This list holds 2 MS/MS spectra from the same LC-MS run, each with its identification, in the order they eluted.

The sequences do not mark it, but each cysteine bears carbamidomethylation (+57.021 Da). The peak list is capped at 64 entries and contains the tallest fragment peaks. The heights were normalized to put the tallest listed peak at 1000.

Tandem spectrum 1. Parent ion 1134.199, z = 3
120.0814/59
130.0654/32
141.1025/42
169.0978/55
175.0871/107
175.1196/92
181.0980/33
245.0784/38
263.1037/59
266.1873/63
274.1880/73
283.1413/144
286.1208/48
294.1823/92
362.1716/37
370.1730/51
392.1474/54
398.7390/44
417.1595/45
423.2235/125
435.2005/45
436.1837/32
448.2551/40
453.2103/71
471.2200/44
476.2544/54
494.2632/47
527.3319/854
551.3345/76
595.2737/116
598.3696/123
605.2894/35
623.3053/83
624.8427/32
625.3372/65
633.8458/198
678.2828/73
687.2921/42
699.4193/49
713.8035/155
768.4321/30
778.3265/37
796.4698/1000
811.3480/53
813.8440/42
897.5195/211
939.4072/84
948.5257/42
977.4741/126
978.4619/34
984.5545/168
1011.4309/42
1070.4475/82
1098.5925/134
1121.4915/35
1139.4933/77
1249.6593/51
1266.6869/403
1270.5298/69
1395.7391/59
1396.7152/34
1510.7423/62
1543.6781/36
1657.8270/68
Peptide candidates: {"EAPPVEGDSEGAM(ox)WTAVFDEPANSTPTAPGVVR": "98%"}
Assigned peaks: 796.4698 is y8, 527.3319 is y5, 1266.6869 is y13, 897.5195 is y9, 633.8458 is y13++, 984.5545 is y10, 283.1413 is PAN internal, 1098.5925 is y11, 423.2235 is PPVE internal, 598.3696 is y6, 595.2737 is PPVEGD internal, 175.1196 is y1, 294.1823 is PPV internal, 623.3053 is b6, 1139.4933 is b12, 274.1880 is y2, 1657.8270 is y16, 625.3372 is y13-NH3++, 263.1037 is FD internal, 120.0814 is Imm-F, 1395.7391 is y14, 169.0978 is AP internal, 476.2544 is b5-H2O, 392.1474 is FDE internal, 370.1730 is PANS internal, 1249.6593 is y13-NH3, 699.4193 is y7, 494.2632 is b5, 398.7390 is y8++, 471.2200 is PANST internal, 141.1025 is AP-CO internal, 1011.4309 is b10, 245.0784 is DE internal, 362.1716 is VFD internal, 605.2894 is b6-H2O, 624.8427 is y13-H2O++

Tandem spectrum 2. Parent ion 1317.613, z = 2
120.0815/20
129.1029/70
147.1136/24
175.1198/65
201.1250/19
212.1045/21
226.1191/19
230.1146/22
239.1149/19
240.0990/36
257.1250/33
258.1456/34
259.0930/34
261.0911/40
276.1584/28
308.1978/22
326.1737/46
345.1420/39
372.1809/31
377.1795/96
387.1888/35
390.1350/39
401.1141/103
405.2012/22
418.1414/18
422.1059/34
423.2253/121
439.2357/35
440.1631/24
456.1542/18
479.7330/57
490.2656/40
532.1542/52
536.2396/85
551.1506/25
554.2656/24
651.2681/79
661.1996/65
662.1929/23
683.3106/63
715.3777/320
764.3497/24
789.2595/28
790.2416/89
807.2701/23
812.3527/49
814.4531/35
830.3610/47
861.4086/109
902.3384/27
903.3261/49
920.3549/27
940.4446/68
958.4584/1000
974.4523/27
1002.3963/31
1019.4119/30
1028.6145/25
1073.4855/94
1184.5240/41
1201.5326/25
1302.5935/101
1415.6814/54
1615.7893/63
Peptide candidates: {"QQ(deam)CMEELVSLITQDPPLDMEEK": "99%"}
Assigned peaks: 958.4584 is y8, 423.2253 is DPPL internal, 861.4086 is y7, 401.1141 is b3-NH3, 1302.5935 is y11, 1073.4855 is y9, 790.2416 is b6-NH3, 536.2396 is y4, 651.2681 is y5, 129.1029 is y1-H2O, 940.4446 is y8-H2O, 661.1996 is b5-NH3, 683.3106 is PPLDME internal, 1615.7893 is y14, 1415.6814 is y12, 532.1542 is b4-NH3, 903.3261 is b7-NH3, 326.1737 is PLD internal, 1184.5240 is y10-NH3, 261.0911 is ME internal, 390.1350 is MEE internal, 345.1420 is TQD internal, 240.0990 is b2-H2O, 387.1888 is y3-H2O, 258.1456 is y2-H2O, 259.0930 is EE internal, 1002.3963 is b8-NH3, 372.1809 is EEL internal, 1019.4119 is b8, 789.2595 is b6-H2O, 276.1584 is y2, 902.3384 is b7-H2O, 920.3549 is b7, 1201.5326 is y10, 147.1136 is y1, 764.3497 is y6, 554.2656 is PPLDM internal, 807.2701 is b6, 230.1146 is a2, 405.2012 is y3, 308.1978 is PPL internal, 201.1250 is SL internal, 418.1414 is b3

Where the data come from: The biological source of the sample is Homo sapiens. Enzyme: trypsin. Note that fragmentation was by HCD.